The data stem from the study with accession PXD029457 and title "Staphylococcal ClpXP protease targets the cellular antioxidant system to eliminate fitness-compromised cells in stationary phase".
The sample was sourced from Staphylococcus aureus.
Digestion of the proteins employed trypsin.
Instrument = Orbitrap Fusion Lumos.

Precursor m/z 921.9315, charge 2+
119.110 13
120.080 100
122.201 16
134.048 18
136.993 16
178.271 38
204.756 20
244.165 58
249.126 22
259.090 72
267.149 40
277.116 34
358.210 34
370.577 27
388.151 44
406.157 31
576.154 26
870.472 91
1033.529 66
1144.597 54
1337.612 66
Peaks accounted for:
m/z 244.165: y2
m/z 358.210: y3
m/z 870.472: y8
m/z 1033.529: y9
m/z 259.090: b2
m/z 406.157: b3
m/z 388.151: b3-H2O
m/z 277.116: EF internal
m/z 120.080: Imm-F
Possible identities:
1. EEFFEQYGLNVENPK (0.90)
PTMs: none; Chemical formula: C84H119N19O28; Precursor error: +0.7 ppm; Bond coverage: 6 of 14; From protein: Queuine tRNA-ribosyltransferase (tgt, P66904); Protein positions: 363-377; Order not shown by the fragments: F4-Q6, G8-E12, P14-K15